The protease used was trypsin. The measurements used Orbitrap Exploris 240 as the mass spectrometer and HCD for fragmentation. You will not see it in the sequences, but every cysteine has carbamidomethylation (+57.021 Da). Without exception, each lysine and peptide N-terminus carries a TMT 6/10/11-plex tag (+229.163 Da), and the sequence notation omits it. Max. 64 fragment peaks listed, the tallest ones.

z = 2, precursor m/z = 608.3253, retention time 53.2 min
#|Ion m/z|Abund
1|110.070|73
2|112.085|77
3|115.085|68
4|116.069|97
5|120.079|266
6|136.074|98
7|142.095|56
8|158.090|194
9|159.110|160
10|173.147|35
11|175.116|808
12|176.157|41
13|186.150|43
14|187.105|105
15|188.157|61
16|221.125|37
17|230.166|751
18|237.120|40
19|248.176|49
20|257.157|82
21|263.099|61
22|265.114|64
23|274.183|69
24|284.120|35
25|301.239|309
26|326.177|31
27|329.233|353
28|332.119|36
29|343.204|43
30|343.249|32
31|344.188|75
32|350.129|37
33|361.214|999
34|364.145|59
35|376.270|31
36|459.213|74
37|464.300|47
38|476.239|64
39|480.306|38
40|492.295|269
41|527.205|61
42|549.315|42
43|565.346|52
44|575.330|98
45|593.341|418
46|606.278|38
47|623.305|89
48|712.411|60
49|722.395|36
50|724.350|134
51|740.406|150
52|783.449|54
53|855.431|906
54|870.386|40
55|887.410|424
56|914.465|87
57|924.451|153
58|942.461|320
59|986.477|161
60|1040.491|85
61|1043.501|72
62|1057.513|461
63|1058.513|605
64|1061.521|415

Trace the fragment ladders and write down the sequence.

The precursor ion at m/z 608.3253 carries charge 2+, so its neutral mass is 1214.636 Da.

y ions in order from the C-terminus, measured from water plus a proton (19.018):
y1 175.116: +156.098 = R
y2 274.183: +99.067 = V
y3 361.214: +87.031 = S
y4 476.239: +115.025 = tentatively D
y5 623.305: +147.066 = F
y6 724.350: +101.045 = T
y7 887.410: +163.060 = Y
Step from the last y ion to MH+: 328.23 = V with the terminal +229.16

b series from the N-terminal end, starting value H+ (1.007):
b1 329.233: +328.226 = V with the terminal +229.16
b2 492.295: +163.062 = Y
b3 593.341: +101.046 = T
b4 740.406: +147.065 = F
b5 855.431: +115.025 = tentatively D
b6 942.461: +87.030 = S
From the final b ion to the whole peptide (MH+ minus water): 255.17 = possibly R + V

Sequence with mass gaps: VYTF{115.025}SVR.

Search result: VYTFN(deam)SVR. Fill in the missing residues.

- N(deam): calculated 115.027, observed 115.025
Whole peptide: calculated 1214.650 Da, measured 1214.636.

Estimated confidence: 99%
Matched peaks:
immonium R-NH3: 112.085
immonium F: 120.079
immonium Y: 136.074
y1-NH3: 158.090
int. SV-CO: 159.110
y1: 175.116
int. SV: 187.105
intact tag: 230.166
int. YT-CO: 237.120
y2-NH3: 257.157
int. FN(deam): 263.099
int. YT: 265.114
y2: 274.183
a1: 301.239
b1: 329.233
int. FN(deam)S-H2O: 332.119
y3-H2O: 343.204
y3-NH3: 344.188
int. FN(deam)S: 350.129
y3: 361.214
int. TFN(deam): 364.145
y4-NH3: 459.213
a2: 464.300
y4: 476.239
b2: 492.295
int. YTFN(deam): 527.205
a3: 565.346
b3-H2O: 575.330
b3: 593.341
y5-NH3: 606.278
y5: 623.305
a4: 712.411
b4-H2O: 722.395
y6: 724.350
b4: 740.406
b5: 855.431
y7-NH3: 870.386
y7: 887.410
a6: 914.465
b6-H2O: 924.451
b6: 942.461